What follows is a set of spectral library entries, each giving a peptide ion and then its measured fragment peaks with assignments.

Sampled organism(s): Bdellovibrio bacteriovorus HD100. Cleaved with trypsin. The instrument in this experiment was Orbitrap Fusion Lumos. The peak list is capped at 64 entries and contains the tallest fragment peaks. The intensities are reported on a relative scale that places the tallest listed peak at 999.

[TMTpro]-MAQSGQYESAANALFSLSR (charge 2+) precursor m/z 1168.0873
226.811(186), 226.826(774), 230.169(145), 232.175(57), 233.180(119),
243.378(49), 257.124(49) int(AAN), 262.150(123) y(2), 305.213(179) intact tag, 375.234(89) y(3),
408.258(199) a(1), 435.252(54), 436.253(999) b(1), 456.179(55), 462.265(241) y(4),
470.651(54), 477.024(59), 479.293(59) a(2), 507.290(482) b(2), 592.312(49) y(5)-NH3,
607.354(113) a(3), 609.333(142) y(5), 634.349(67), 635.350(572) b(3), 670.314(77),
722.383(215) b(4), 745.346(58), 779.402(145) b(5), 793.451(257) y(7), 796.424(85),
798.869(70), 807.378(307), 879.459(75), 907.462(498) b(6), 978.535(233) y(9),
1042.524(88) a(7), 1049.567(167) y(10), 1070.522(223) b(7), 1136.605(490) y(11), 1150.570(81),
1159.075(384) parent-H2O++, 1159.573(602) parent-NH3++, 1199.570(240) b(8), 1222.533(49), 1247.658(62),
1265.641(299) y(12), 1286.597(176) b(9), 1357.632(127) b(10), 1428.699(439), 1542.718(78) b(12),
1556.765(105) y(14), 1613.776(450), 1682.796(51) y(16)-H2O, 1700.813(481) y(16), 1726.842(126) b(14),
1811.841(117) y(17)-NH3, 1828.875(239) y(17), 1899.915(580) y(18), 2030.953(133), 2102.984(92),
2157.014(124), 2157.986(97), 2174.021(774), 2179.049(391)
Estimated confidence: confident, 99%

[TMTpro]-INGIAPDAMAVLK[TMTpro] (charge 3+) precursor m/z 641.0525
169.097(30) int(AP), 203.084(29) int(AM), 213.086(270) int(PD), 226.812(28), 226.827(71),
233.178(30), 256.128(28), 284.123(562) int(APD), 295.185(22), 305.214(44) intact tag,
337.729(29), 351.726(104), 355.160(96) int(APDA), 372.186(40), 387.168(28),
387.245(112), 390.302(30) a(1), 410.201(21), 415.163(40) int(PDAM), 418.299(85) b(1),
451.319(528) y(1), 458.205(39), 486.199(74) int(PDAMA), 493.285(27), 505.330(37),
507.291(44), 528.803(54), 529.304(72), 532.338(31) b(2), 563.399(21),
564.403(543) y(2), 589.362(269) b(3), 663.472(210) y(3), 674.453(86) a(4), 675.379(48),
702.446(427) b(4), 731.423(76), 734.508(127) y(4), 745.485(26) a(5), 756.457(26) b(5)-NH3,
773.483(999) b(5), 865.546(23) y(5), 902.504(15), 903.507(15), 915.550(15),
985.560(60) b(7), 1056.599(132) b(8), 1187.635(12) b(9), 1188.639(14) b(9) M+1, 1258.674(13) b(10)
Estimated confidence: confident, 99%

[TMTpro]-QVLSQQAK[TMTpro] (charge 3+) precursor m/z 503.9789
149.045(219), 167.056(195), 216.098(69) int(SQ), 221.085(59), 226.822(519),
236.153(108), 239.095(72), 240.097(88), 250.152(72), 281.052(159),
282.052(158), 299.062(676), 300.062(865), 305.215(199) intact tag, 323.226(125),
344.977(187), 345.977(343), 360.030(183), 362.236(95), 366.729(77),
388.289(118), 397.234(117), 405.279(70) a(1), 415.038(95), 416.037(479),
433.273(999) b(1), 450.317(52), 451.320(611) y(1), 461.304(43), 476.315(72),
489.338(89), 499.294(54), 522.357(446) y(2), 531.344(50), 532.342(899) b(2),
594.846(48), 617.433(54) a(3), 624.532(37), 633.390(77) y(3)-NH3, 645.427(347) b(3),
650.419(204) y(3), 714.447(118) b(4)-H2O, 732.456(167) b(4), 745.523(81), 761.450(48) y(4)-NH3
Estimated confidence: confident, 99%

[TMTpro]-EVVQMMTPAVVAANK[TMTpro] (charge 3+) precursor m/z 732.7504
141.102(60) int(PA-CO), 169.097(272) int(PA), 226.815(76), 226.831(35), 230.169(36),
233.095(46) int(MT), 240.170(63), 263.087(22) int(MM), 268.165(330) int(PAV), 270.144(93) int(TPA),
270.181(22) int(AVV), 305.214(92) intact tag, 316.700(166), 339.238(75), 346.124(65) int(MMT-H2O),
364.135(66) int(MMT), 367.233(111) int(PAVV), 369.213(41) int(TPAV), 380.729(325), 388.287(93),
410.276(33), 434.256(113) b(1), 438.270(56) int(PAVVA), 446.250(359), 451.319(300) y(1),
474.183(19), 511.769(95), 533.324(310) b(2), 548.337(50) y(2)-NH3, 553.288(136),
562.293(409), 565.362(545) y(2), 587.815(80), 601.815(115), 632.393(420) b(3),
636.399(665) y(3), 637.332(84), 646.336(66), 686.866(56), 690.409(70) y(4)-NH3,
706.431(39), 707.436(671) y(4), 759.448(55), 760.451(999) b(4), 789.480(47) y(5)-NH3,
805.500(28), 806.504(384) y(5), 863.497(35) a(5), 874.472(19) b(5)-NH3, 890.491(29),
891.491(651) b(5), 905.571(91) y(6), 976.610(34) y(7), 994.536(28) a(6), 1021.533(20),
1022.531(394) b(6), 1056.635(22) y(8)-NH3, 1073.663(169) y(8), 1079.555(80), 1095.584(33) a(7),
1105.568(185) b(7)-H2O, 1122.576(27), 1123.579(576) b(7), 1291.669(50) b(9)
Estimated confidence: confident, 99%